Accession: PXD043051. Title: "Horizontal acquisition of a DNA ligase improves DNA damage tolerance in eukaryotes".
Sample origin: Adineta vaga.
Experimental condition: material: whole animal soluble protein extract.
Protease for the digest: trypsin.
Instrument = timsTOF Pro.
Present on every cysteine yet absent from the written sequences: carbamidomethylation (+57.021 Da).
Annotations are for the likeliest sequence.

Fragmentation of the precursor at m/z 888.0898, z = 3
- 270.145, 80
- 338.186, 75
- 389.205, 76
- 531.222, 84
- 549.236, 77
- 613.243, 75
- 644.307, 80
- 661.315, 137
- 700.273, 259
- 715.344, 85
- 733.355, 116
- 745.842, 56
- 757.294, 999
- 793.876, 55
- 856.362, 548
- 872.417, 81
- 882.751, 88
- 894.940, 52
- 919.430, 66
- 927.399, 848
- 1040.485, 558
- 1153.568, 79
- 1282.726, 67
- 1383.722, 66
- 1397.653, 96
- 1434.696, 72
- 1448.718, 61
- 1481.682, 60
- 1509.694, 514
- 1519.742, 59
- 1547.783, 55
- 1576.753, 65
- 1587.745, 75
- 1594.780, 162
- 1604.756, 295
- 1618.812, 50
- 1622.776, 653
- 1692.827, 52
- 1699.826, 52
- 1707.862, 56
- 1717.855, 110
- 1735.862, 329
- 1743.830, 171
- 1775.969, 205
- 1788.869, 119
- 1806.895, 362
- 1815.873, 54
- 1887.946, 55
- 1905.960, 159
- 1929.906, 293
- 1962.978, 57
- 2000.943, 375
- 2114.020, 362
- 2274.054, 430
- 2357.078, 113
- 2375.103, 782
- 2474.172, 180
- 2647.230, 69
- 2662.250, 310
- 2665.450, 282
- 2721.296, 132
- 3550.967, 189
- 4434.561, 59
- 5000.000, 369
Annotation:
ion	m/z
y2	338.186
y4	613.243
y5	700.273
y6	757.294
y7	856.362
y8	927.399
y9	1040.485
y15	1743.830
y15²⁺	872.417
y16	1929.906
y17	2000.943
y18	2114.020
y19	2274.054
y20	2375.103
y21	2474.172
b4	389.205
b5	549.236
b7	733.355
b8	919.430
b13	1509.694
b14	1622.776
b15	1735.862
b16	1806.895
b17	1905.960
b18	1962.978
y20-H2O	2357.078
b3-H2O	270.145
b5-H2O	531.222
b6-H2O	644.307
b7-H2O	715.344
b14-H2O	1604.756
b15-H2O	1717.855
b16-H2O²⁺	894.940
b17-H2O	1887.946
a14	1594.780
a15	1707.862
prec	2662.250
Likeliest peptide: STVTCLAWHPNNQLLAVGSCDYR (confident)
Molecular formula: C114H176N34O36S2
Precursor error: +1.8 ppm
Explained intensity: 78%
Bonds covered: 15 of 22
Observed mass: 2661.248 Da
Order not shown by the fragments: S1-T2, H9-Q13, C20-D21, Y22-R23